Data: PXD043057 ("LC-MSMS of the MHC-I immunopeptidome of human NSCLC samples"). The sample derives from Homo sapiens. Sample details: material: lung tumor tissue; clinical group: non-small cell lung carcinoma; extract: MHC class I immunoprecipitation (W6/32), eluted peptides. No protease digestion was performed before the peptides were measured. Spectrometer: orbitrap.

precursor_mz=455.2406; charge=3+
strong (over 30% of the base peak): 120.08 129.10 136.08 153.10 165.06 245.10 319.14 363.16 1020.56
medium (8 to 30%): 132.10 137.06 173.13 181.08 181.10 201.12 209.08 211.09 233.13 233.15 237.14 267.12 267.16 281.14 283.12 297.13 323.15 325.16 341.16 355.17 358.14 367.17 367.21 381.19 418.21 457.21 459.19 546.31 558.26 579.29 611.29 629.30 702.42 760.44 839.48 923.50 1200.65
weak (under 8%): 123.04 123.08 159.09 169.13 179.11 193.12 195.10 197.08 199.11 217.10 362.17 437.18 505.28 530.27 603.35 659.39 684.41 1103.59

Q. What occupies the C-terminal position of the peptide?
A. Residue: tyrosine (Y).

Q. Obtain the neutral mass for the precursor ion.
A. The m/z less the proton mass (1.00728), all multiplied by 3, is 1362.700 Da.

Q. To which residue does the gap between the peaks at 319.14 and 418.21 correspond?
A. The residue mass of valine (V) is 99.07, which matches the gap of 99.07.

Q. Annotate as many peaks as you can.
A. 319.14 y2, 418.21 y3, 546.31 y4, 659.39 y5, 760.44 y6, 923.50 y7, 1020.56 y8, 1103.59 y9-CH4SO, 1200.65 y10-CH4SO, 169.13 a2, 362.17 internal PYT, 603.35 internal PYTLK, 702.42 internal PYTLKV, 136.08 Y immonium

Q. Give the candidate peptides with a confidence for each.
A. VPM[Oxidation]PYTLKVHY (prob. 99%)

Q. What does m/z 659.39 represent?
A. m/z 659.39 corresponds to y5, i.e. the last 5 residues (LKVHY), charge 1+.

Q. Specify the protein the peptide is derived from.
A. Neutrophil cytosol factor 2 (NCF2, P19878), residues 348 to 358.

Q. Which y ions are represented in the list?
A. y2, y3, y4, y5, y6, y7 and y8.

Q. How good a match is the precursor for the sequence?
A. Calculated m/z 455.2408 implies an error of -0.5 ppm.